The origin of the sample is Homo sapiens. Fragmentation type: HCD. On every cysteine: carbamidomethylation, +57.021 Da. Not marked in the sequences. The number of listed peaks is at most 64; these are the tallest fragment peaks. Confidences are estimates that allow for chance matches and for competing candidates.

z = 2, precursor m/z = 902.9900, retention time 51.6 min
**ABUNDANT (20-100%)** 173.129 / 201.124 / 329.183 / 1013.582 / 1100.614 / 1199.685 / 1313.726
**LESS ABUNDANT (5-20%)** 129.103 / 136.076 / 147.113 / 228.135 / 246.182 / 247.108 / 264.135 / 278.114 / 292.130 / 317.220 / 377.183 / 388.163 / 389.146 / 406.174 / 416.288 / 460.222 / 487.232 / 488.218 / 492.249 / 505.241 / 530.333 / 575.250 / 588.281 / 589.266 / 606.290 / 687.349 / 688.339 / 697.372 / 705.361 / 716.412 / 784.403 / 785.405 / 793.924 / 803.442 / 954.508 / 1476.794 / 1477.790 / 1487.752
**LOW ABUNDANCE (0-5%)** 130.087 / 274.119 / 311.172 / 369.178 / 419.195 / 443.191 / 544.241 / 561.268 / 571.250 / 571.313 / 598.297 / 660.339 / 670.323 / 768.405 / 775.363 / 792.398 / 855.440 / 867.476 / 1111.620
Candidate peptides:
1. TVQYNVSPLSWNVAVK | very strong, 99%
Modified residues: none | Formula: C83H129N21O24 | Calculated mass: 1803.9519 Da | Precursor error: +7.5 ppm | Share of listed intensity explained: 84% | Protein's organism: Homo sapiens | Neutral mass: 1803.965 Da
Peaks accounted for: 129.103: y1-H2O, 130.087: y1-NH3, 136.076: immonium Y, 147.113: y1, 173.129: a2, 201.124: b2, 228.135: VQ internal, 246.182: y2, 264.135: QY-CO internal, 274.119: SW internal, 278.114: YN internal, 292.130: QY internal, 311.172: b3-H2O, 317.220: y3, 329.183: b3, 377.183: YNV internal, 388.163: SWN internal, 406.174: QYN internal, 416.288: y4, 487.232: SWNV internal, 492.249: b4, 505.241: VQYN internal, 530.333: y5, 588.281: b5-H2O, 589.266: b5-NH3, 598.297: PLSWN internal, 606.290: b5, 687.349: b6-H2O, 688.339: b6-NH3, 697.372: PLSWNV internal, 705.361: b6, 716.412: y6, 775.363: b7-NH3, 792.398: b7, 793.924: y14-H2O(2+), 803.442: y7, 1013.582: y9, 1100.614: y10, 1199.685: y11, 1313.726: y12, 1476.794: y13, 1477.790: y13 isotope